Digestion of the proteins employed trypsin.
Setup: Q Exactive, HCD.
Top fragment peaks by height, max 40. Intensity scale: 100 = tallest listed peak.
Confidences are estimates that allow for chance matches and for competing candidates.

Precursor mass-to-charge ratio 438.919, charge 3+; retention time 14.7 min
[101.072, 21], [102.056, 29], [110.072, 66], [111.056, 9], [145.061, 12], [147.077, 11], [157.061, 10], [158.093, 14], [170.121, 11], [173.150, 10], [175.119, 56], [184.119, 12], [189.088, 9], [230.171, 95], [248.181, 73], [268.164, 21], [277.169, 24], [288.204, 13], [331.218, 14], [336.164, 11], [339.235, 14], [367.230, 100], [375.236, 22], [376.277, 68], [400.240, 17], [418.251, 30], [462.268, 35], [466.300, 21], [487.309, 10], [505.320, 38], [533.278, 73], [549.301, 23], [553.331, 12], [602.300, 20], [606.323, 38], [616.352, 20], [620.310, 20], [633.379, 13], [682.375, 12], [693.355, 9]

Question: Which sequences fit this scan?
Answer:
  [+229.1629]-HVSEQEK[+229.1629]: 99%

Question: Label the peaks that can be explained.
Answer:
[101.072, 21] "immonium Q", [102.056, 29] "immonium E", [110.072, 66] "immonium H", [111.056, 9] "none", [145.061, 12] "none", [147.077, 11] "none", [157.061, 10] "none", [158.093, 14] "none", [170.121, 11] "none", [173.150, 10] "none", [175.119, 56] "none", [184.119, 12] "b1^2", [189.088, 9] "none", [230.171, 95] "whole tag", [248.181, 73] "none", [268.164, 21] "b3-18^2", [277.169, 24] "b3^2", [288.204, 13] "none", [331.218, 14] "none", [336.164, 11] "none", [339.235, 14] "a1", [367.230, 100] "b1", [375.236, 22] "none", [376.277, 68] "y1", [400.240, 17] "none", [418.251, 30] "none", [462.268, 35] "none", [466.300, 21] "b2", [487.309, 10] "y2-18", [505.320, 38] "y2", [533.278, 73] "none", [549.301, 23] "none", [553.331, 12] "b3", [602.300, 20] "none", [606.323, 38] "none", [616.352, 20] "y3-17", [620.310, 20] "none", [633.379, 13] "y3", [682.375, 12] "b4", [693.355, 9] "none"

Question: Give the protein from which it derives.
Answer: Dolichyl-diphosphooligosaccharide--protein glycosyltransferase subunit STT3B (STT3B, I3KUG5), residues 502 to 508.

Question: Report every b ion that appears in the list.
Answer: b1, b2, b3 and b4.

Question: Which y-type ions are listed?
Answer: y1, y2 and y3.